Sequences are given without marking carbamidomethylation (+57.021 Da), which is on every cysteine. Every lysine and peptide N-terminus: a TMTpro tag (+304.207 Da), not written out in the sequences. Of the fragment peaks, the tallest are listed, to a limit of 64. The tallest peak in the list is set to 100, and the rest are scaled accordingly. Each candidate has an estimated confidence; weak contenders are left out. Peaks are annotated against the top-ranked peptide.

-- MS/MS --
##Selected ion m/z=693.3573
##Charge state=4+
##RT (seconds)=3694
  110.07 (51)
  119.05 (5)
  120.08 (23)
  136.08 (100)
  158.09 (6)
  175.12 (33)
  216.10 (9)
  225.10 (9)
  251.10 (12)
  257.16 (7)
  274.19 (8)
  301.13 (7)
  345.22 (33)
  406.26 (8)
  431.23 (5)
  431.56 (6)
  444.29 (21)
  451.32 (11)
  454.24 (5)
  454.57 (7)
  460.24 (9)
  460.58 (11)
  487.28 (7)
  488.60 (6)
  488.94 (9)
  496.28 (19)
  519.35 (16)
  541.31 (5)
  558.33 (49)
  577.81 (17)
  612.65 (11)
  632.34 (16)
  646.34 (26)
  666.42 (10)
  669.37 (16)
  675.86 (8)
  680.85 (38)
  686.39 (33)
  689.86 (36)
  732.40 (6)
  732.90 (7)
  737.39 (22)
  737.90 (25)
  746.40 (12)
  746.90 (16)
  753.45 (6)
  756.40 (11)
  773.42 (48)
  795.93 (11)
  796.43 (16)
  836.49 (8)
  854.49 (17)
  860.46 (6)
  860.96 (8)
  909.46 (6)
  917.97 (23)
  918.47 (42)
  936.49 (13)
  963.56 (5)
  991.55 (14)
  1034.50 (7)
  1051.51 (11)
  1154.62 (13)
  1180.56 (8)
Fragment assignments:
H immonium	110.07
F immonium	120.08
Y immonium	136.08
y1-NH3	158.09
y1	175.12
SQ internal	216.10
HS internal	225.10
YS internal	251.10
y2-NH3	257.16
y2	274.19
HY internal	301.13
y3	345.22
b1	406.26
b8³⁺	431.23
b8³⁺ isotope	431.56
y4	444.29
b9³⁺	460.24
b9³⁺ isotope	460.58
b6-H2O²⁺	487.28
b6²⁺	496.28
b2	519.35
y5-NH3	541.31
y5	558.33
b7²⁺	577.81
b8²⁺	646.34
b3	666.42
y6-NH3	669.37
b9-H2O²⁺	680.85
y6	686.39
b9²⁺	689.86
b10-H2O²⁺	737.39
b10-H2O²⁺ isotope	737.90
b10²⁺	746.40
b10²⁺ isotope	746.90
b4	753.45
y7-NH3	756.40
y7	773.42
b11²⁺	795.93
b11²⁺ isotope	796.43
b5-H2O	836.49
b5	854.49
b12²⁺	860.46
b12²⁺ isotope	860.96
b13²⁺	917.97
b13²⁺ isotope	918.47
y8	936.49
a6	963.56
b6	991.55
y9	1051.51
b7	1154.62
y10	1180.56
Candidate: TLFSTHYHSLVEDYSQNVAVR
Confidence in the match: 99%
Chemical formula: C118[13C]7H189N31[15N]2O38 | Precursor mass error: -1.7 ppm | Intensity explained: 90% | Bond coverage: 20 of 20 | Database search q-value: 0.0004 | Protein: DNA mismatch repair protein Msh6 (MSH6, P52701) | Taxon: Homo sapiens | Precursor neutral mass: 2769.400 Da

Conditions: The specimen is from Homo sapiens. Conditions of this sample: material: cells. Enzyme: trypsin. MS/MS fragmentation: HCD.